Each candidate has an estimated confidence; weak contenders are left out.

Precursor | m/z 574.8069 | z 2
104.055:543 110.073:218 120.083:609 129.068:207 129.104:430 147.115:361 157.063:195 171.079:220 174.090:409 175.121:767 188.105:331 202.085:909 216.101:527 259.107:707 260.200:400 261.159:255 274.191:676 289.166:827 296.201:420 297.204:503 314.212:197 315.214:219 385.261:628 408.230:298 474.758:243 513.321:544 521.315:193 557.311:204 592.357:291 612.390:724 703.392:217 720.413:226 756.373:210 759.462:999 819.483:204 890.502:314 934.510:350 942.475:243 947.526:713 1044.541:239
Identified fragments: 175.121 y1 +R, 385.261 y3 +PL, 513.321 y4 +Q, 612.390 y5 +V, 759.462 y6 +F, 890.502 y7 +M, 947.526 y8 +G, 202.085 b2 +NS, 259.107 b3 +G, 174.090 a2, 104.055 imm(M), 120.083 imm(F)
Putative IDs: {"NSGMFVQPLR": "99%"}
PTMs: none; Elemental formula: C50H81N15O14S; Error: +16.0 ppm; Bond coverage: 7 of 9; Residues the ladder does not order: N1-S2, P8-L9
Looks chimeric with: NTDVQALFNK (2+), giving 147.115 y1, 216.101 b2, 261.159 y2, 408.230 y3, 521.315 y4, 592.357 y5, 720.413 y6, 819.483 y7, 934.510 y8

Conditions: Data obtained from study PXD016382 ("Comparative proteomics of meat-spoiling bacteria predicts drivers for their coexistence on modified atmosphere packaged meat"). Recorded for this sample: material: bacterial cells; medium: meat simulation medium; time: exponential growth phase. Cleaved with trypsin. For these measurements the instrument was Q Exactive HF-X and fragmentation was done by HCD.